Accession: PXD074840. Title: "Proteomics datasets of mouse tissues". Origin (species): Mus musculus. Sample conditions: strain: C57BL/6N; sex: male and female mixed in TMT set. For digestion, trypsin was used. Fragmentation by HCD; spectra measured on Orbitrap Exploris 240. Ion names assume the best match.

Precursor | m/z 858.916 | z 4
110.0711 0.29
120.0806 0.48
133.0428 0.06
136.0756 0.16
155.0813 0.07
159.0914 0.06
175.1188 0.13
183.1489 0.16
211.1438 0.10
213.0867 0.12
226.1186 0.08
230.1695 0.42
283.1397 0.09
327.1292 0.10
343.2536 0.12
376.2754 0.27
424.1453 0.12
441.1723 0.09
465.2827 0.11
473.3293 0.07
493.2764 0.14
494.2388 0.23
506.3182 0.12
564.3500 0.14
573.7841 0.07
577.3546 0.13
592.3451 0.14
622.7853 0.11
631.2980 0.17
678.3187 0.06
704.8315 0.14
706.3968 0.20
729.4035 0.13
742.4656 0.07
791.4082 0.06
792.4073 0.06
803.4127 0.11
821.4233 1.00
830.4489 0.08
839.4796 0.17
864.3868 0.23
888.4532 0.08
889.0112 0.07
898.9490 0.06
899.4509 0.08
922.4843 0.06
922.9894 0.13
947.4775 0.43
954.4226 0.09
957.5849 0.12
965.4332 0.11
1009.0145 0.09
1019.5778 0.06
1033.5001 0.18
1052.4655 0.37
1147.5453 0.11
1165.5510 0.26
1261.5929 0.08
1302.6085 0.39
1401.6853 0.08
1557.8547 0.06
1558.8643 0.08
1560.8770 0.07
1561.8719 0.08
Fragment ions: imm(H) = 110.0711, imm(F) = 120.0806, imm(Y) = 136.0756, internal-PG = 155.0813, y1 = 175.1188, internal-PL-CO = 183.1489, internal-PL = 211.1438, internal-DP = 213.0867, internal-PGA = 226.1186, whole tag = 230.1695, internal-PGAG = 283.1397, internal-PDN = 327.1292, b1 = 343.2536, internal-PDNN = 441.1723, internal-PGAGPL = 493.2764, y4 = 494.2388, b2 = 506.3182, b3 = 577.3546, b4 = 706.3968, b5-H2O = 803.4127, b5 = 821.4233, y8 = 864.3868, y18²⁺ = 898.9490, y18²⁺+i = 899.4509, y19²⁺ = 947.4775, y9 = 965.4332, b7 = 1033.5001, y10 = 1052.4655, b8 = 1147.5453, y11 = 1165.5510, b9 = 1261.5929, y12 = 1302.6085, y13 = 1401.6853
Candidate peptides: {"[TMT6plex]-IYAEDPDNNFMPGAGPLVHLSTPSADMSTR": "confident"}
Mods: a TMT 6/10/11-plex tag on the N-terminus
Formula: C146[13C]4H231N38[15N]O49S2
Calculated monoisotopic mass: 3431.6329 Da
Matched intensity: 68%
Precursor neutral mass: 3431.635 Da